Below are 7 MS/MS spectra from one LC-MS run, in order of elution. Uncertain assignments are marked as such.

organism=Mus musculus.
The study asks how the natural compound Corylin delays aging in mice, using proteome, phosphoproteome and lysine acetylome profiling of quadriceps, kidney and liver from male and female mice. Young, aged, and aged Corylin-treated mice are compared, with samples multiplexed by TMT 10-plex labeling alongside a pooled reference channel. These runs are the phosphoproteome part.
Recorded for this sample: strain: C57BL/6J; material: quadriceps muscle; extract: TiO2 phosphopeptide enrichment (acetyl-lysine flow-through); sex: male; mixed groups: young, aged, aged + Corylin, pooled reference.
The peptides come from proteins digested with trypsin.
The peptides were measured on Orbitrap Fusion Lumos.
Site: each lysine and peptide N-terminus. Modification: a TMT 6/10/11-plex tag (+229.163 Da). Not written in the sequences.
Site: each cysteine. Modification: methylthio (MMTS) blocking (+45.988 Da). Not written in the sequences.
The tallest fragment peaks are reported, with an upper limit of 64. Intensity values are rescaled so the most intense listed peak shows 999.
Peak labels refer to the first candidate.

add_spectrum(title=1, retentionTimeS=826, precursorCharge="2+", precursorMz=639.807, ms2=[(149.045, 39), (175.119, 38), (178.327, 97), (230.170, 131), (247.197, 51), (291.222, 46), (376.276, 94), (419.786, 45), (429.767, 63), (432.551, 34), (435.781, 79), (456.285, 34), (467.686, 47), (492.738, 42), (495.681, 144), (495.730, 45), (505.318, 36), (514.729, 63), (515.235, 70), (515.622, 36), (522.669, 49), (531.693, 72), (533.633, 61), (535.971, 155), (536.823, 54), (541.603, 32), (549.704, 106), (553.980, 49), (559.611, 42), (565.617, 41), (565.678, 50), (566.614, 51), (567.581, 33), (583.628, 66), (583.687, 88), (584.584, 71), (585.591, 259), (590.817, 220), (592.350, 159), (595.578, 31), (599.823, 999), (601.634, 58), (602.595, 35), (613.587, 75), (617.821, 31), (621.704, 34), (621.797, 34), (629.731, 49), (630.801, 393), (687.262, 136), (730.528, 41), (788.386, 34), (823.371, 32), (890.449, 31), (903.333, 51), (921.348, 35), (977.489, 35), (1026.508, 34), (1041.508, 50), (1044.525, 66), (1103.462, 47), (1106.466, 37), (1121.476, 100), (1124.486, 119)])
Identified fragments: none
Interpretation: none found
Measured neutral mass: 1277.599 Da

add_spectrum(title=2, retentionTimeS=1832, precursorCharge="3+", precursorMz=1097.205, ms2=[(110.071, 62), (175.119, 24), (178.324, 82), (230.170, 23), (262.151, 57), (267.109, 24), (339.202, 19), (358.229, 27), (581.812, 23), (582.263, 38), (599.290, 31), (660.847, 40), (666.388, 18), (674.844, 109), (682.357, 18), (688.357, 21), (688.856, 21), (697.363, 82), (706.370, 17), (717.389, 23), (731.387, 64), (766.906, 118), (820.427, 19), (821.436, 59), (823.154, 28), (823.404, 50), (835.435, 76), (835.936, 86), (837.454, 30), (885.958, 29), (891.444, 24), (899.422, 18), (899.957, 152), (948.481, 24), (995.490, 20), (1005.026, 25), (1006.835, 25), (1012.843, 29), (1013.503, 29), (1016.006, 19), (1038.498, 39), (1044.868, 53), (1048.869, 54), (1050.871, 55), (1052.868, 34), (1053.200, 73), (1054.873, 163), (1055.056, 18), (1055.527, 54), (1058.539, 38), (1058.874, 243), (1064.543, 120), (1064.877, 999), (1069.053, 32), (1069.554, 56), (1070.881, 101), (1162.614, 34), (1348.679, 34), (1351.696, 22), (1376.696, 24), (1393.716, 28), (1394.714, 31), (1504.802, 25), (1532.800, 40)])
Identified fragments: none
Interpretation: not identified
Measured neutral mass: 3288.593 Da

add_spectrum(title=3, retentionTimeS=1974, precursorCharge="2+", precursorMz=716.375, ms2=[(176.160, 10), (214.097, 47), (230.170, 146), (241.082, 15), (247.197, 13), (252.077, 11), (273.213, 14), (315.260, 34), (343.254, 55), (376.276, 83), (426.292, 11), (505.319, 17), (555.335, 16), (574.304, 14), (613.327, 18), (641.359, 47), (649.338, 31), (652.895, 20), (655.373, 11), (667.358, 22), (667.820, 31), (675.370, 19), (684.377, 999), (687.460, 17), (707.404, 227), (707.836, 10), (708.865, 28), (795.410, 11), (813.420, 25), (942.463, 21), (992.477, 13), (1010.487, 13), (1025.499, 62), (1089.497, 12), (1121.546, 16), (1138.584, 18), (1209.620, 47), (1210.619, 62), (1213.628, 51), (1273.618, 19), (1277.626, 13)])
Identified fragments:
376.276,y1 +K
813.420,y4 +T[Phospho]QQ
942.463,y5 +E
1089.497,y6 +M[Oxidation]
343.254,b1 +I
795.410,y4-H2O
1025.499,y6-CH4SO
992.477,b6-CH4SO
315.260,a1
684.377,precursor-CH4SO++
Interpretation: IM[Oxidation]ET[Phospho]QQK
Confidence: 0.25
Other candidates: LRS[Phospho]EMEK selected as M+1 (confidence 0.05)
The fragments do not clearly separate these candidates.
Measured neutral mass: 1430.735 Da

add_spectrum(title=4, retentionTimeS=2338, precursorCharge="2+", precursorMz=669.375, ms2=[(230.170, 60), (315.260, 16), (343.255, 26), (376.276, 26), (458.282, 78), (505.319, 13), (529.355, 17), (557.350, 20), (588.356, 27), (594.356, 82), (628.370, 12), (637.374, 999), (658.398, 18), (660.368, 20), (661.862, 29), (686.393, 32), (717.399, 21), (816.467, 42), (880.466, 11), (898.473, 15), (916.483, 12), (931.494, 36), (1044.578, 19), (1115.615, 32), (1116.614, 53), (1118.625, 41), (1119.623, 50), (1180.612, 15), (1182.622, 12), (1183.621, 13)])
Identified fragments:
376.276,y1 +K
505.319,y2 +E
880.466,y5 +VEM[Oxidation]
343.255,b1 +L
458.282,b2 +D
557.350,b3 +V
686.393,b4 +E
588.356,y3-CH4SO
717.399,y4-CH4SO
816.467,y5-CH4SO
931.494,y6-CH4SO
898.473,b6-CH4SO
315.260,a1
529.355,a3
658.398,a4
637.374,precursor-CH4SO++
660.368,precursor-H2O++
230.170,whole tag
Interpretation: LDVEM[Oxidation]EK
Confidence: 0.40
Other candidates: LVDEM[Oxidation]EK (confidence 0.35)
Two adjacent residues could be the other way round.
Measured neutral mass: 1336.735 Da

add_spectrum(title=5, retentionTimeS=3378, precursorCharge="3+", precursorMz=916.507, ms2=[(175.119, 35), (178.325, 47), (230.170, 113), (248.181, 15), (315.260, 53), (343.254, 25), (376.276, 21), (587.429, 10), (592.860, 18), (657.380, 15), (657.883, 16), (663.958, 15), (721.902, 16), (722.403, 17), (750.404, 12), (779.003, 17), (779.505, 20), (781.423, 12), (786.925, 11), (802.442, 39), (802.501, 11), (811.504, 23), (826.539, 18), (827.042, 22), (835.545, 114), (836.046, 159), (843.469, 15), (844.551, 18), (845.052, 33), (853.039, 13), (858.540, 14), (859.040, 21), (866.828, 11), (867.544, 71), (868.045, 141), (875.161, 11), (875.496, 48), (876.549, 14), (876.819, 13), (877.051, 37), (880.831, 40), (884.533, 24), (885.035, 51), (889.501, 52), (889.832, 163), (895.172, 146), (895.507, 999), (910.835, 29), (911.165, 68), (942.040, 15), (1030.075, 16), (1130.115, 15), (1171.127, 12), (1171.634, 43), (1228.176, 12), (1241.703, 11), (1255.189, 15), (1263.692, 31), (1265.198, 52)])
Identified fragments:
175.119,y1 +R
802.442,y7
592.860,y10++ +LLR
657.380,y11++ +E
721.902,y12++ +E
343.254,b1 +I
315.260,a1
895.172,precursor-CH4SO+++
910.835,precursor-NH3+++
230.170,whole tag
657.883,y11++ isotope
722.403,y12++ isotope
911.165,precursor-NH3+++ isotope
Interpretation: IM[Oxidation]AEKEEEELLRPVTTTQR
Confidence: 0.85
PTMs: oxidation on M2
Share of listed intensity explained: 19%
From protein: Titin (Ttn, A2ASS6)
Measured neutral mass: 2746.499 Da

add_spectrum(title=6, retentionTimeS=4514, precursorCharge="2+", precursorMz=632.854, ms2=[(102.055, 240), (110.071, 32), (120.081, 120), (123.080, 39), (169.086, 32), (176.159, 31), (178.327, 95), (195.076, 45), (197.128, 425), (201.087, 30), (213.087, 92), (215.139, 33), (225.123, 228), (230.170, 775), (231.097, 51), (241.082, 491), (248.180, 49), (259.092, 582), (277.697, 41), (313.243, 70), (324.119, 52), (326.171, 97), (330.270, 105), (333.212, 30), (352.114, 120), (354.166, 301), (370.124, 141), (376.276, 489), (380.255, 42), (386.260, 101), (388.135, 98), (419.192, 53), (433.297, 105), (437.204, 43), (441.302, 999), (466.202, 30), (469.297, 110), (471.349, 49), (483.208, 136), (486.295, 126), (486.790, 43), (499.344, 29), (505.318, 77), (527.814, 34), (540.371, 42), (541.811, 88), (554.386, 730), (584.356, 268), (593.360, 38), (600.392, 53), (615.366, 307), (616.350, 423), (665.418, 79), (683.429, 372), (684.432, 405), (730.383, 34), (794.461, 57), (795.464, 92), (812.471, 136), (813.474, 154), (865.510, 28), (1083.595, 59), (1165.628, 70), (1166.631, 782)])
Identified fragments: none
Interpretation: no confident match
Measured neutral mass: 1263.693 Da

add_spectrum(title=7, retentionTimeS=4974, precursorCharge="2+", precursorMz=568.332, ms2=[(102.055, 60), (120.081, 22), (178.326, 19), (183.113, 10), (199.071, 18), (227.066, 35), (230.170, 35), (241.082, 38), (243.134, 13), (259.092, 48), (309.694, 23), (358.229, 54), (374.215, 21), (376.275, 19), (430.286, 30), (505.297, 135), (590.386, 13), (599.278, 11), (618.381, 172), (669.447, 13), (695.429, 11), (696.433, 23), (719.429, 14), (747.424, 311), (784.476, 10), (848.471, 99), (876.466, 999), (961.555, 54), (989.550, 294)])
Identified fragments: none
Interpretation: none found
Measured neutral mass: 1134.649 Da